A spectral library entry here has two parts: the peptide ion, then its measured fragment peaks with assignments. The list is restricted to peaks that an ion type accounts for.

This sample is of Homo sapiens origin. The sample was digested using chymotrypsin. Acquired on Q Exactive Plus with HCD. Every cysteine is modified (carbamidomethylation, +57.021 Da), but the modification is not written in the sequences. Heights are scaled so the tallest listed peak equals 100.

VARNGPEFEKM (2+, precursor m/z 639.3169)
102.06	18	E immonium
104.05	8	M immonium
120.08	24	F immonium
143.12	8	a(2)
150.06	7	y(1)
171.11	9	b(2)
261.13	6	y(2)-NH3
278.15	45	y(2)
327.21	6	b(3)
389.19	6	y(3)-H2O
407.20	6	y(3)
498.28	7	b(5)
537.24	9	y(4)-NH3
554.26	9	y(4)
564.79	7	b(10)++
696.38	7	a(7)
724.37	57	b(7)
843.44	11	a(8)
871.44	36	b(8)
972.49	37	a(9)
1000.48	100	b(9)
P(correct): 0.99